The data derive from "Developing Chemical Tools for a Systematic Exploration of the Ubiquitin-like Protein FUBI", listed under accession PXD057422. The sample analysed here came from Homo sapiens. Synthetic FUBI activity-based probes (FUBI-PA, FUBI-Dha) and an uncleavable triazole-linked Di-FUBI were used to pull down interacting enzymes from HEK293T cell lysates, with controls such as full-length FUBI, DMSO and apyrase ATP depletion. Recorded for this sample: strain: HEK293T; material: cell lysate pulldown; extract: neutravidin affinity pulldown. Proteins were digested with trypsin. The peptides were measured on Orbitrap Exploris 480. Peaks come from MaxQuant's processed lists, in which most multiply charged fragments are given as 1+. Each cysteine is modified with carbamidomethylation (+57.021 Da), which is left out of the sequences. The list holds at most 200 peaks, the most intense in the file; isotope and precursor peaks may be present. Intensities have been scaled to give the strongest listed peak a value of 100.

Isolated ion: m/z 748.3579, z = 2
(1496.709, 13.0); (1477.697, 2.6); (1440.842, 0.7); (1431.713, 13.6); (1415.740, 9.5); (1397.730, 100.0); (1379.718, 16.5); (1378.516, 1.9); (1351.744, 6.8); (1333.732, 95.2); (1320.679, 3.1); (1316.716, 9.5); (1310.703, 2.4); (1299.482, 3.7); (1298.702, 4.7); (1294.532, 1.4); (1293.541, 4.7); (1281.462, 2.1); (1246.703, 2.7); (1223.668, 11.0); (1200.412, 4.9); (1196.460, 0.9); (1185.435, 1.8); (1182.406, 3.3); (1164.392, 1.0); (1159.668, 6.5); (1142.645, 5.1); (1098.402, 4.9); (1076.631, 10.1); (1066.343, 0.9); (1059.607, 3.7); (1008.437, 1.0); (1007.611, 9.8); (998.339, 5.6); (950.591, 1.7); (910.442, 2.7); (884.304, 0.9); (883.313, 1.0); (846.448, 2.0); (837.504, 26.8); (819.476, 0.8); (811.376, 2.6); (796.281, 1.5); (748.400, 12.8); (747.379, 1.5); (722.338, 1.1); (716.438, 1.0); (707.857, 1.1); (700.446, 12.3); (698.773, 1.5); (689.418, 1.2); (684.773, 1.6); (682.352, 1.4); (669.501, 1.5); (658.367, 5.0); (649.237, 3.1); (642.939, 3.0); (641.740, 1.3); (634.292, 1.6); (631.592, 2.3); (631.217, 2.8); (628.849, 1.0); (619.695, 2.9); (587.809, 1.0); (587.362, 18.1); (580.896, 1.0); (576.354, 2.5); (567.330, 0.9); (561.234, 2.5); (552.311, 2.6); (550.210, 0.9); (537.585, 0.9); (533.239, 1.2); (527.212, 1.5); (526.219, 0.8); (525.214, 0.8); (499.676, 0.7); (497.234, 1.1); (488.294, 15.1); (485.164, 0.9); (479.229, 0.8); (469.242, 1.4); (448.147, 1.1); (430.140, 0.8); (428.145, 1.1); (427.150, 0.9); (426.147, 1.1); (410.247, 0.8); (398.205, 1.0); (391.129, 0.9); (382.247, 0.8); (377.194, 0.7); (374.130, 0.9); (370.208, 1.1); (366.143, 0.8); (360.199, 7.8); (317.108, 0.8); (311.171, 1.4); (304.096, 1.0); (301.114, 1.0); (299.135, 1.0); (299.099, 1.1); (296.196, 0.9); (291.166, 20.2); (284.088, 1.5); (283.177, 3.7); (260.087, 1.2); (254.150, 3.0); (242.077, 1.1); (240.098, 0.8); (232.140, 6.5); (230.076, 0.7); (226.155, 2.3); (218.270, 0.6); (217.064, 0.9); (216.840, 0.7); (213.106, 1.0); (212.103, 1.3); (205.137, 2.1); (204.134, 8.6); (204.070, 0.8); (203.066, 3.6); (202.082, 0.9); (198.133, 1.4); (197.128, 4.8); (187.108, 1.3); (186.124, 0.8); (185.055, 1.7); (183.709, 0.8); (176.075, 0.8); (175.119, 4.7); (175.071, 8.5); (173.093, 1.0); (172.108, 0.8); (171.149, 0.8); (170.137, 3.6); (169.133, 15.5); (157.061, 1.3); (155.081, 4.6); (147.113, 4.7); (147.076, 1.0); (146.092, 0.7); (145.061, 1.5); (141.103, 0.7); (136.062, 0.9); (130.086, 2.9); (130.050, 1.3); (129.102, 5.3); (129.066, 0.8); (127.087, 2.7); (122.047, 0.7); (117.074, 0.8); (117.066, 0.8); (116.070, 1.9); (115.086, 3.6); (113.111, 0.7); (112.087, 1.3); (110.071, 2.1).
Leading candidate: SSM(+15.99)S(+79.97)GLHLVKQGR (highly likely)
Modifications: oxidation on M3 and phosphorylation on S4 | Molecular formula: C58H103N20O22PS | Source protein: Acetyl-CoA carboxylase 1 (ACACA, Q13085) | Protein positions: 77-89 | Species: Homo sapiens
Labelled peaks: 175.119: y1 +R, 232.140: y2 +G, 360.199: y3 +Q, 488.294: y4 +K, 587.362: y5 +V, 700.446: y6 +L, 837.504: y7 +H, 950.591: y8 +L, 1007.611: y9 +G, 587.809: y10^2+ +S(+79.97), 175.071: b2 +SS, 1076.631: y10-H3PO4, 1223.668: y11-H3PO4, 1310.703: y12-H3PO4, 157.061: b2-H2O, 304.096: b3-H2O, 391.129: b4-H3PO4, 448.147: b5-H3PO4, 561.234: b6-H3PO4, 811.376: b8-H3PO4, 910.442: b9-H3PO4, 147.076: a2, 110.071: imm H, 112.087: imm R-NH3, 176.075: b2 iso1